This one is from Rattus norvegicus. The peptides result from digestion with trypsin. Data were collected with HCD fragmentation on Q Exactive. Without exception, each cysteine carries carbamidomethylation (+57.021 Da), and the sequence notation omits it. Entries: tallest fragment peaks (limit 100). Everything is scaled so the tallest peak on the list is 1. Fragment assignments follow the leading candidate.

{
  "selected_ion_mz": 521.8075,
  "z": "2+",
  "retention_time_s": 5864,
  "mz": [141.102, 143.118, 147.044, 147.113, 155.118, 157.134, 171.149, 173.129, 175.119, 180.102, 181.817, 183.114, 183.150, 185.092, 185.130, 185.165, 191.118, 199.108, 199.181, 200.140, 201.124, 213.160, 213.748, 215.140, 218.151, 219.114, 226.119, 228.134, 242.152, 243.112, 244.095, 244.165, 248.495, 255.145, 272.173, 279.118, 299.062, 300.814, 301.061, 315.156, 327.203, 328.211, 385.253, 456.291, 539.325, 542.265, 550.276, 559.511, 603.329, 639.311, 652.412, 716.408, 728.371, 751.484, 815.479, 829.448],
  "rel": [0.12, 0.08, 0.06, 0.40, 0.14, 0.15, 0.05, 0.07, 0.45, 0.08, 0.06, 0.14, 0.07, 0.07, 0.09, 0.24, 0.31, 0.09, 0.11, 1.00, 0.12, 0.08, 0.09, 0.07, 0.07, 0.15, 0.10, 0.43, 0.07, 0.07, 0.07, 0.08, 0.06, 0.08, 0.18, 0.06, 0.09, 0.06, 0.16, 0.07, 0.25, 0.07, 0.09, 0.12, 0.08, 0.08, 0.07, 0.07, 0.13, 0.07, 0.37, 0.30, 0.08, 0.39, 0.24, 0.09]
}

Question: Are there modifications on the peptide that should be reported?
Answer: Yes, the peptide bears oxidation on M5.

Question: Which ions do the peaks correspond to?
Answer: 175.119 -> y1, 272.173 -> y2, 385.253 -> y3, 456.291 -> y4, 603.329 -> y5, 716.408 -> y6, 815.479 -> y7, 228.134 -> b2, 327.203 -> b3, 255.145 -> y2-NH3, 539.325 -> y5-CH4SO, 652.412 -> y6-CH4SO, 751.484 -> y7-CH4SO, 200.140 -> a2

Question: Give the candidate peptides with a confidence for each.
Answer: NLVLM(+15.99)ALPR (0.99)